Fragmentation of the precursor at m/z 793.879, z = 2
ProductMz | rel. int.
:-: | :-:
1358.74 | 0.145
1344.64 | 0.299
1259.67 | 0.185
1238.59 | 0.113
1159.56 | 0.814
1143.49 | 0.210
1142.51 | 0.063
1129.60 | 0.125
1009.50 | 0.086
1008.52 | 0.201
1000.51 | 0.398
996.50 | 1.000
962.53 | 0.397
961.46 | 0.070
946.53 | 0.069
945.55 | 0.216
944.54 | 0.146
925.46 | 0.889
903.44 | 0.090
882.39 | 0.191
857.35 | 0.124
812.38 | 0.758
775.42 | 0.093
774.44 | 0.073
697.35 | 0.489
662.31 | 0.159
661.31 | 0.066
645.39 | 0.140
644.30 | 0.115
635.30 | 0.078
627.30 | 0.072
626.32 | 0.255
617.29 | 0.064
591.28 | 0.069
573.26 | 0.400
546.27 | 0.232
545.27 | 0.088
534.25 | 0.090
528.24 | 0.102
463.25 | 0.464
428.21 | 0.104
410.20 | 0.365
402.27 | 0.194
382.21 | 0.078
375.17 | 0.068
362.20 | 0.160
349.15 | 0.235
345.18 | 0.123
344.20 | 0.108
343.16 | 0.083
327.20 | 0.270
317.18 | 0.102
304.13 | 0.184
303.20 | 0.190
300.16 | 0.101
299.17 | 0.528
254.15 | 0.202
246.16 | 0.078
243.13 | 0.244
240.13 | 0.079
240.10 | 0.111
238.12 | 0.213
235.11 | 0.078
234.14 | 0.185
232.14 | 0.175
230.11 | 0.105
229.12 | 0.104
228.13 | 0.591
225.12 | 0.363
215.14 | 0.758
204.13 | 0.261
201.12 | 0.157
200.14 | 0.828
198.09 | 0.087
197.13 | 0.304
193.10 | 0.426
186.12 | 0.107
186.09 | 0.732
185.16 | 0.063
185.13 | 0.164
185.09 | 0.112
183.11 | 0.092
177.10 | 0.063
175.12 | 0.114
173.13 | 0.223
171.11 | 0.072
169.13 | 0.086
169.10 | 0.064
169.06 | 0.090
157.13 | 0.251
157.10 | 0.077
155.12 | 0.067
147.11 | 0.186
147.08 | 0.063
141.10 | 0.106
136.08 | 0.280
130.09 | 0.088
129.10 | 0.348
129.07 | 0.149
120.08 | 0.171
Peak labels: 147.11 is y(1) +K; 234.14 is y(2) +S; 362.20 is y(3) +Q; 463.25 is y(4) +T; 626.32 is y(5) +Y; 697.35 is y(6) +A; 812.38 is y(7) +D; 925.46 is y(8) +L; 996.50 is y(9) +A; 1159.56 is y(10) +Y; 1344.64 is y(12) +GQ; 243.13 is b(2) +EL; 300.16 is b(3) +G; 428.21 is b(4) +Q; 591.28 is b(5) +Y; 662.31 is b(6) +A; 961.46 is b(9) +LDA; 129.10 is y(1)-H2O; 130.09 is y(1)-NH3; 344.20 is y(3)-H2O; 345.18 is y(3)-NH3; 635.30 is y(11)-H2O++; 225.12 is b(2)-H2O; 410.20 is b(4)-H2O; 573.26 is b(5)-H2O; 215.14 is a(2); 157.13 is int(AL-CO); 171.11 is int(LG); 185.13 is int(AL); 186.09 is int(GQ); 201.12 is int(LD-CO); 229.12 is int(LD); 230.11 is int(TQ); 235.11 is int(YA); 299.17 is int(LGQ); 349.15 is int(GQY); 136.08 is imm Y
Best candidate: ELGQYALDAYTQSK
Confidence: highly likely, 90%
Formula: C70H107N17O25
Calculated monoisotopic mass: 1585.7624 Da
Explained intensity: 54%
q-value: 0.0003
Protein: aldehyde dehydrogenase (NAD(+)) (BJF96_g2294, A0A2J8DP01)
Position in protein: 472-485
Organism: Verticillium dahliae
Order taken from the database: E1-L2

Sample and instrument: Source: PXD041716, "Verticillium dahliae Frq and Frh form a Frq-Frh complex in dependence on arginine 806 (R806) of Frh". The sample material stems from Verticillium dahliae JR2. Recorded for this sample: strain: JR2; material: mycelium; medium: simulated xylem medium; time: 2 days; extract: GFP pull-down eluate. The proteins underwent trypsin digestion. Data acquired on Q Exactive HF. Fragments with a clear isotope pattern were recalculated as singly charged ions.